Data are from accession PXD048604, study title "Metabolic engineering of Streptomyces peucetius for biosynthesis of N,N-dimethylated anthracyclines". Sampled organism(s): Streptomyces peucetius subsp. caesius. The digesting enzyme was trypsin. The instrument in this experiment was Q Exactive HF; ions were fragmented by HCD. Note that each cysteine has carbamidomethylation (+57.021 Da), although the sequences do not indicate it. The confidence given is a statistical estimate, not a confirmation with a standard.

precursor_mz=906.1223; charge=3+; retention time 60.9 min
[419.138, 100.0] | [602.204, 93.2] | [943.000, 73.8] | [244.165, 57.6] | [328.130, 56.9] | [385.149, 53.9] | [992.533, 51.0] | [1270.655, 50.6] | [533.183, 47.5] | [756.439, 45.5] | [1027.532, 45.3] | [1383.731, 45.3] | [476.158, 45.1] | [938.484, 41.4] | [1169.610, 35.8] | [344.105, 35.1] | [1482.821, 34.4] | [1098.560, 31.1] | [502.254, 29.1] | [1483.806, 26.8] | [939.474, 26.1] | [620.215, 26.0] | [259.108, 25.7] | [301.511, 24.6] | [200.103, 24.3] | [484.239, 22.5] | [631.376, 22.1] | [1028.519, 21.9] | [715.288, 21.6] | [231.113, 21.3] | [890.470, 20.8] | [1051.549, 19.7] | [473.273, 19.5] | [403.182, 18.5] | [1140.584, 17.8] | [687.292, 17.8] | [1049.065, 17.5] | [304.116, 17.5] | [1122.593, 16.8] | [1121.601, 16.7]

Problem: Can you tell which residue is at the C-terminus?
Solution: Lysine, i.e. K.

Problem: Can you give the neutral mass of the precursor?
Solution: 2715.345 Da, found by subtracting 1.00728 from the m/z and multiplying the difference by 3.

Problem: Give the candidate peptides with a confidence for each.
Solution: [-17.0265]-QFCGGSLVSDTVVLTAAHCVTGTKPK
Confidence: very high
Lower-ranked matches: -

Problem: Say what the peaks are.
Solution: 419.14 -> b3 | 602.20 -> b6-H2O | 943.00 -> y18^2 | 244.17 -> y2 | 992.53 -> y19^2 | 1270.66 -> y12 | 533.18 -> b5 | 1027.53 -> y9 | 1383.73 -> y13 | 476.16 -> b4 | 1169.61 -> y11 | 1482.82 -> y14 | 1098.56 -> y10 | 620.22 -> b6 | 259.11 -> b2 | 631.38 -> y6 | 715.29 -> b7-H2O | 231.11 -> a2 | 890.47 -> y8 | 403.18 -> int VSDT | 1140.58 -> y23-H2O^2 | 1049.07 -> y20^2 | 304.12 -> int SDT

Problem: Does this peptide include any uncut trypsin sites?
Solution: No.

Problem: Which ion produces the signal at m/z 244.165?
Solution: The peak at m/z 244.165 is y2: the last 2 residues (PK), charge 1+.